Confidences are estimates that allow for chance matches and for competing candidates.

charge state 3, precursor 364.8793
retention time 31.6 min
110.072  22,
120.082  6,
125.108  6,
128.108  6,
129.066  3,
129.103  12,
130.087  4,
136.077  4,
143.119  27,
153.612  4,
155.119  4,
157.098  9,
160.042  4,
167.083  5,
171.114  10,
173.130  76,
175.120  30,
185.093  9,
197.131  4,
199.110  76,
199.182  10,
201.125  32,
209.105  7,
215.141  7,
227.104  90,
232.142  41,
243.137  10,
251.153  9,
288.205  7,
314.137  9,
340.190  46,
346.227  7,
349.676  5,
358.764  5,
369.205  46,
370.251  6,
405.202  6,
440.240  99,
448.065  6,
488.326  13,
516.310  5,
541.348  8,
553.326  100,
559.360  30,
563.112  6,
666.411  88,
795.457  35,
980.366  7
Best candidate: ISPELLAHGR (prob. 99%)
Mods: none
Calculated mass: 1091.6087 Da
Error: +6.7 ppm
Share of listed intensity explained: 79%
Bond coverage: 8 of 9
Protein: Kinesin-like protein KIF22 (KIF22, Q14807)
Species: Homo sapiens
Residues whose order the peaks leave open: I1-S2
What each peak is: 175.120 y1 | 232.142 y2 | 369.205 y3 | 440.240 y4 | 553.326 y5 | 666.411 y6 | 795.457 y7 | 201.125 b2 | 173.130 a2 | 157.098 SP-CO internal | 167.083 SP-H2O internal | 185.093 SP internal | 199.110 PE-CO internal | 209.105 AH internal | 215.141 EL-CO internal | 227.104 PE internal | 243.137 EL internal | 314.137 SPE internal | 340.190 PEL internal | 110.072 immonium H

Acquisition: Material from Homo sapiens was analysed. The experiment used HCD for fragmentation.